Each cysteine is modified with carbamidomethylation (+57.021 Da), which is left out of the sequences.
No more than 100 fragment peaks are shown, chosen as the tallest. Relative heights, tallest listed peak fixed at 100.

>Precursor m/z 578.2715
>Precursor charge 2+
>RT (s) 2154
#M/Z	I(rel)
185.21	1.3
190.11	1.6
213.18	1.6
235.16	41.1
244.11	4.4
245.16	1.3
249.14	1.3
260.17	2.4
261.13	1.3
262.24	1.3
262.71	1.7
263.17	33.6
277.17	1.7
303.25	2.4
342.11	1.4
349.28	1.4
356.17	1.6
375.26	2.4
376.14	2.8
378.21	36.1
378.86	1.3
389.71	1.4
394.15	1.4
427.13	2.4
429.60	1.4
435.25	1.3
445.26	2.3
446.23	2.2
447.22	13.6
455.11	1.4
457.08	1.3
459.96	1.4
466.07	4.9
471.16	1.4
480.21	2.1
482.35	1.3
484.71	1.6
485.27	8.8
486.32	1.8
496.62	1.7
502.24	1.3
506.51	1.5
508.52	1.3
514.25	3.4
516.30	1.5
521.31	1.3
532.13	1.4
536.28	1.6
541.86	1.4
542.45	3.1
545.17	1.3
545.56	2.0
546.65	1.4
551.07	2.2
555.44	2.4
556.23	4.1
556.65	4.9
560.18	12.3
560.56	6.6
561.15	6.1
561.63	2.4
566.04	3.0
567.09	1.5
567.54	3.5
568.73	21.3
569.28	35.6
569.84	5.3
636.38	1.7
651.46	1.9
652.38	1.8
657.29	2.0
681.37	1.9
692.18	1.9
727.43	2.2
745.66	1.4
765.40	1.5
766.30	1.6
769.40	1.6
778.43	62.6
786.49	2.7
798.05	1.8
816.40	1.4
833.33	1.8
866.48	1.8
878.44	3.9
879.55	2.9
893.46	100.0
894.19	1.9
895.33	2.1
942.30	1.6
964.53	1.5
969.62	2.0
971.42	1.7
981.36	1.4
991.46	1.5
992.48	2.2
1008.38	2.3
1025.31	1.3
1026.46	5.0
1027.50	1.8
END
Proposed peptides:
  YVDPNTYQR: 0.99
Modifications: none
Elemental formula: C51H74N14O17
Precursor error: -6.2 ppm
Share of listed intensity explained: 59%
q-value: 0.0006
From protein: Cilia-and flagella-associated protein 96 (AB1Y20_019646, A0AB34JRN5)
Taxon: Prymnesium parvum
Observed mass: 1154.528 Da
Stretches of unproven order: P4-Y7, Q8-R9
Ion assignments:
y(7)+: 893.46
y(6)+: 778.43
a(2)+: 235.16
b(3)+: 378.21
parent-H2O++: 569.28
b(2)+: 263.17
y(7)++ or a(4)+: 447.22
y(2)+: 303.25
y(8)+: 992.48

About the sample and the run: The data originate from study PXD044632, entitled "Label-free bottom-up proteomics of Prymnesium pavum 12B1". organism=Prymnesium parvum. The sample: strain: 12B1; material: lyophilized cell pellet; extract: tryptic peptides (urea/SDS lysate). The peptides come from proteins digested with trypsin. Instrument: Orbitrap Fusion (fragmentation by CID). Fragment masses are of low resolution, good to about 0.5 m/z.